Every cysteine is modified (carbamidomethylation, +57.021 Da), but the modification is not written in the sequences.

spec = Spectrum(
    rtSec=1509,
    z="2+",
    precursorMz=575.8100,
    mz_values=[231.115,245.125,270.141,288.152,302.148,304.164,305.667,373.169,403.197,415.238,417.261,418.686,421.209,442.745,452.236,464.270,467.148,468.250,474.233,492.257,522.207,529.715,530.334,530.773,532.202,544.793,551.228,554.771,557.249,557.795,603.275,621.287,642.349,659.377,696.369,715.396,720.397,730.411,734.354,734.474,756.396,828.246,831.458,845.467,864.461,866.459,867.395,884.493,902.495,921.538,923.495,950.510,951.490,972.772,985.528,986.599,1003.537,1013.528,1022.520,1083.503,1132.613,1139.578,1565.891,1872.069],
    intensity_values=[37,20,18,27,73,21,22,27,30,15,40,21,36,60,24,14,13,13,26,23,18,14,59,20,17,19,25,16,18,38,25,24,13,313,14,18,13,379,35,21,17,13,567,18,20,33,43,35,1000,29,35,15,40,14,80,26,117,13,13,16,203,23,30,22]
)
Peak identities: y2 +ER = 304.16, y4 +IL = 530.33, y5 +E = 659.38, y6 +A = 730.41, y7 +T = 831.46, y8 +A = 902.50, y9 +T = 1003.54, b4 = 421.21, b6 +AE = 621.29, y5-17 = 642.35, y8-18 = 884.49, y8-18^2 = 442.75, y9-18 = 985.53, b2-18 = 231.12, b3-18 = 302.15, b4-18 = 403.20, b5-18 = 474.23, b6-18 = 603.28
Peptide call: FTATAEILER [99%]
Modified residues: none
Chemical formula: C51H83N13O17
Mass error: +2.1 ppm
Backbone bonds with an ion: 7 of 9
Stretches of unproven order: E9-R10

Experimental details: The sample analysed here came from Phytophthora nicotianae. Cleaved with trypsin. Spectra from timsTOF Pro.